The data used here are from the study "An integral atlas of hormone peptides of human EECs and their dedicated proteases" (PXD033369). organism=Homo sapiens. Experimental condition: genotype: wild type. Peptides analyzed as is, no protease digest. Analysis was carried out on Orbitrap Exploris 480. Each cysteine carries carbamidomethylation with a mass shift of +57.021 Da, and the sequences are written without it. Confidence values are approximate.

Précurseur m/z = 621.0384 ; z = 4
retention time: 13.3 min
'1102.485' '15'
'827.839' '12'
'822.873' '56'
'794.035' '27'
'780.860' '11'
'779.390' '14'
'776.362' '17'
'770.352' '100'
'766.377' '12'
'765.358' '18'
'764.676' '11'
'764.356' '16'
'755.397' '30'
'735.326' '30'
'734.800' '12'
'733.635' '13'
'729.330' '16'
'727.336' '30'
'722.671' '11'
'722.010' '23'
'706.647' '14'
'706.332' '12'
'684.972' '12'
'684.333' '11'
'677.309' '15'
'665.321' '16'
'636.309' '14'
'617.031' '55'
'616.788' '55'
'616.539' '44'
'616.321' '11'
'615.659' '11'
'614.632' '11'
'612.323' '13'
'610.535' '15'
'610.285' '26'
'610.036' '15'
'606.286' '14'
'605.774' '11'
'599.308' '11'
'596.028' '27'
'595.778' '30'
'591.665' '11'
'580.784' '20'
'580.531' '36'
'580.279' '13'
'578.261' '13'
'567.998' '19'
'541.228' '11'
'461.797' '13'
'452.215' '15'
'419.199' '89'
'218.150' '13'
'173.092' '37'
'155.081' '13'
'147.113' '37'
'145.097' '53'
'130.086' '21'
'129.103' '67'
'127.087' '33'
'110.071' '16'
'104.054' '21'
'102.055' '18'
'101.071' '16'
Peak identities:
101.071 Q immonium
102.055 E immonium
104.054 M immonium
129.103 y1-H2O
130.086 y1-NH3
145.097 a2
147.113 y1
155.081 b2-H2O
173.092 b2
419.199 y7 2+
452.215 y4
541.228 y9 2+
595.778 y20 4+
596.028 y20 4+ M+1
616.539 prec-H2O 4+
616.788 prec-NH3 4+
636.309 b11 2+
677.309 b17 3+
727.336 y18 3+
734.800 y12 2+
735.326 b19 3+
765.358 b13 2+
770.352 y19 3+
794.035 y20 3+
822.873 b14 2+
1102.485 b19 2+
Likeliest peptide: TAEKRLEGQEEEEDNRDSSMK
ID confidence: 0.99
Runners-up: none
Modified residues: none
Chemical formula: C97H161N31O43S
Mass error: +6.4 ppm
Backbone bonds with an ion: 11 of 20
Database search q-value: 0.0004
Protein: Chromogranin-A (CHGA, P10645)
Protein positions: 353-373
Precursor neutral mass: 2480.124 Da
Residues the ladder does not order: K4-Q9, N15-D17